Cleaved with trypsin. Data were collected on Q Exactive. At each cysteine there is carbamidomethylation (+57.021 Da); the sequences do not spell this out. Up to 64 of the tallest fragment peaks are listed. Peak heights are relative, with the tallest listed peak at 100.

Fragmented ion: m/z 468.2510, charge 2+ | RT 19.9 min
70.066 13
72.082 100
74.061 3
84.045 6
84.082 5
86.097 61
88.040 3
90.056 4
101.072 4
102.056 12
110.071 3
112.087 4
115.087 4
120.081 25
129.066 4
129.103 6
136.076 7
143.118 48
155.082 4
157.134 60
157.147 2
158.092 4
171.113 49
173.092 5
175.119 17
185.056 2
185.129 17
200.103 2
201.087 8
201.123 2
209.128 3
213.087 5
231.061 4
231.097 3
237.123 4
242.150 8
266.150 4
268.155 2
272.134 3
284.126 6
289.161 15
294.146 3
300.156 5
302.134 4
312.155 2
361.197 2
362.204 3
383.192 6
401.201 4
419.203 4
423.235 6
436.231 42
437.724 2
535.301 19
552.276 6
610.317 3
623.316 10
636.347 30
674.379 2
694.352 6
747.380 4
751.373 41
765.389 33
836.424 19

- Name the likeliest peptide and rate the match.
  VAETVFGGR - very high

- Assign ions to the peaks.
  - y1, 175.119
- y3, 289.161
- y4, 436.231
- y5, 535.301
- y5(2+), 268.155
- y6, 636.347
- y7, 765.389
- y8, 836.424
- b2, 171.113
- b3, 300.156
- b4, 401.201
- y1-17, 158.092
- y3-17, 272.134
- y4-17, 419.203
- y7-18, 747.380
- a2, 143.118
- internal AE-28, 173.092
- internal AE, 201.087
- internal TV, 201.123
- internal ET-18, 213.087
- internal ET, 231.097
- internal AET-18, 284.126
- internal AET, 302.134
- immonium V, 72.082
- immonium T, 74.061
- immonium E-18, 84.045
- immonium E, 102.056
- immonium R-17, 112.087
- immonium F, 120.081

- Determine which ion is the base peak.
  The peak at m/z 72.082 belongs to immonium V, i.e. the immonium ion of valine.

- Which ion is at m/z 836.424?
  The m/z 836.424 peak is y8, meaning the last 8 residues (AETVFGGR), charge 1+.

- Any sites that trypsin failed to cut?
  None were missed.